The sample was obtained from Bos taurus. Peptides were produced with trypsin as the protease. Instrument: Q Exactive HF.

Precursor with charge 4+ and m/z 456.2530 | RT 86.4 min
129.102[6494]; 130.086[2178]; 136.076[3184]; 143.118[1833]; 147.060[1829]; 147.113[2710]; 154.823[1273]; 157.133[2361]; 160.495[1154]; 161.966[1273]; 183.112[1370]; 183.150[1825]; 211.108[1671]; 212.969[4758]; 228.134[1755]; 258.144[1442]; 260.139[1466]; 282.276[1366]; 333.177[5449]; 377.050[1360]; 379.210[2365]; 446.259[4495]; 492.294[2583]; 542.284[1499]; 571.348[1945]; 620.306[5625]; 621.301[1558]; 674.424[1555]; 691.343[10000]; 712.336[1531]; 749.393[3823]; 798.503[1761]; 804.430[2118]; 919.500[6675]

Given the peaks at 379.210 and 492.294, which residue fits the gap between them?
The difference is 113.084, which corresponds to leucine or isoleucine (L/I), residue mass 113.084.

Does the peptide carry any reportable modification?
Yes. Modification(s): propionamide on C14.

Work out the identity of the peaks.
  129.10 y1-H2O
  130.09 y1-NH3
  143.12 a2
  147.11 y1
  228.13 GLG internal
  258.14 y2-H2O
  333.18 y3
  379.21 b4
  446.26 y4
  492.29 b5
  620.31 y5
  691.34 y6
  749.39 b8
  804.43 y7
  919.50 b10

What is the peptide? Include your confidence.
VAHALAEGLGVIAC[+71.0371]IGEK [almost certain]

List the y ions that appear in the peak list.
y1, y3, y4, y5, y6 and y7.

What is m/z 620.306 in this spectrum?
Ion: y5. m/z: 620.306. Corresponds to the last 5 residues (CIGEK), charge 1+.